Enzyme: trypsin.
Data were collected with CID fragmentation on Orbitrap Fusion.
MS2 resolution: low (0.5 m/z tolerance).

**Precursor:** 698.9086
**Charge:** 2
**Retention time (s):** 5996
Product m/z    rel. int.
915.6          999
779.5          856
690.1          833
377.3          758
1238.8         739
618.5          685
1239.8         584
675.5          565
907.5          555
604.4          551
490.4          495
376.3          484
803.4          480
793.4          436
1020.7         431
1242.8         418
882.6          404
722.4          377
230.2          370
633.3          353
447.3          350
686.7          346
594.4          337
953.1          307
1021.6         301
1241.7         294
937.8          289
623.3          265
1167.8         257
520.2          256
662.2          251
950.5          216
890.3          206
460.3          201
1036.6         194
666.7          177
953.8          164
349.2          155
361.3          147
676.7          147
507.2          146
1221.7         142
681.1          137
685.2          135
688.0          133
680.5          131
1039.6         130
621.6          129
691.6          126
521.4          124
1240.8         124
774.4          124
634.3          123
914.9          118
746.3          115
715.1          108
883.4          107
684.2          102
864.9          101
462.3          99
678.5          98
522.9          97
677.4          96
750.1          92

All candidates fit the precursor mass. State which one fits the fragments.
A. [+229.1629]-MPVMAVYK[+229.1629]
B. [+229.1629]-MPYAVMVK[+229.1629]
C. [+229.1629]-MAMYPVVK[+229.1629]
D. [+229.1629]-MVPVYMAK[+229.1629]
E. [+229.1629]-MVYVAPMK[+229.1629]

E
b and y ions matched in the spectrum: 5 for A, 5 for B, 4 for C, 8 for D and 14 for E.

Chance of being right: 99%
Explained peaks: 361.3 -> b_1, 376.3 -> y_1, 460.3 -> b_2, 507.2 -> y_2, 604.4 -> y_3, 623.3 -> b_3, 675.5 -> y_4, 690.1 -> precursor-H2O++, 722.4 -> b_4, 774.4 -> y_5, 793.4 -> b_5, 1036.6 -> y_7